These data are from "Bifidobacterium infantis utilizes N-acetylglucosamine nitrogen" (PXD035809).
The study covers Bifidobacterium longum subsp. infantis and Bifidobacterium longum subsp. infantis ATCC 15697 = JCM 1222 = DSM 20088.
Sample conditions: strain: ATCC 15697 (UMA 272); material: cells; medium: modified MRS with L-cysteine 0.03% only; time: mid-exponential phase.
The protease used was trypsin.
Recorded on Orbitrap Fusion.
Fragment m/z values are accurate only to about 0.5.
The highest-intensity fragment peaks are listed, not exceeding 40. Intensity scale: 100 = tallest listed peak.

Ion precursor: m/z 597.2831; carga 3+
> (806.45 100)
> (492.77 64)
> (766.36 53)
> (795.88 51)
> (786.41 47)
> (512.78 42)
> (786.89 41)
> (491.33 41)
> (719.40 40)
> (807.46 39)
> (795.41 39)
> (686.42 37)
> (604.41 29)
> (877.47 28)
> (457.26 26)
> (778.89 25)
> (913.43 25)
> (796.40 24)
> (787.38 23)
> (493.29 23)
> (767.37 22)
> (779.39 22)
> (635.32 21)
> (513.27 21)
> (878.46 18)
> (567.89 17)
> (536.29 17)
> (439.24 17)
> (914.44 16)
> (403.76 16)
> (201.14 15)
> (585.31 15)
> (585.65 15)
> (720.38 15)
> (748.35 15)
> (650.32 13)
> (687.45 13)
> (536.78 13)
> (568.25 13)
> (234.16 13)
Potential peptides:
  SLESFAMFASDLDAASK (99%)
Elemental formula: C78H120N18O28S | Calculated mass: 1788.8240 Da | Mass error: +1.9 ppm | Share of listed intensity explained: 67% | Backbone bonds with an ion: 9 of 16 | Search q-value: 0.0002 | Protein match: ATP synthase subunit alpha (atpA, B7GTZ1) | Species: Bifidobacterium longum | Order not fixed by the main ion series: S1-L2, E3-A6, D13-A15, S16-K17
Peak annotations: b2 201.14; y2 234.16; y8^2+ 403.76; y9^2+ 439.24; b8^2+ 457.26; y5 491.33; b9^2+ 492.77; y10^2+ 512.78; b10^2+ or a5 536.29; y6 604.41; b6 635.32; b12^2+ 650.32; y7 719.40; y7 M+1 720.38; b7-H2O 748.35; b7 766.36; b7 M+1 767.37; b15^2+ 778.89; y15^2+ 795.41; y8 806.45; y8 M+1 807.46; y9 877.47; y9 M+1 878.46; b8 913.43; b8 M+1 914.44